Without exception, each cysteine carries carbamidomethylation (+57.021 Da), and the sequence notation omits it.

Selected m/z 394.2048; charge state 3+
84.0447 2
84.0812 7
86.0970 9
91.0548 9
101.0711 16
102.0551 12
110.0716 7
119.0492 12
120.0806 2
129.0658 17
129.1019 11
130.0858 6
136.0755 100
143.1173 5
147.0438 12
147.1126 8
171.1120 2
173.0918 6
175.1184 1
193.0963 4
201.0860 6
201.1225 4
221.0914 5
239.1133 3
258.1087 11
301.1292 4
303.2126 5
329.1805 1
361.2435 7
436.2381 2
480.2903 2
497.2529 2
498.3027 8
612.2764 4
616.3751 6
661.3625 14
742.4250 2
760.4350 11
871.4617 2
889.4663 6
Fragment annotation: y1 +K at 147.11 | y3 +TL at 361.24 | y4 +H at 498.30 | y5 +Y at 661.36 | y6 +V at 760.44 | b2 +YG at 221.09 | y1-H2O at 129.10 | y1-NH3 at 130.09 | y4-H2O at 480.29 | y6-H2O at 742.43 | y7-H2O at 871.46 | y7-H2O++ at 436.24 | a2 at 193.10 | internal-GA-CO at 101.07 | internal-GA at 129.07 | internal-AE-CO at 173.09 | internal-AE at 201.09 | internal-HT at 239.11 | internal-GAE at 258.11 | internal-YH at 301.13 | immonium E-H2O at 84.04 | immonium K-NH3 at 84.08 | immonium L/I at 86.10 | immonium E at 102.06 | immonium H at 110.07 | immonium Y at 136.08
Matches:
- YGAEVYHTLK (confidence 99%)
Modified residues: none | Intensity explained: 80% | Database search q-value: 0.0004 | Protein match: Enolase (ENO, A0A509AQ68) | Species: Plasmodium berghei | Neutral mass: 1179.593 Da

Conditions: Digestion was done with trypsin. These spectra were measured on Q Exactive Plus.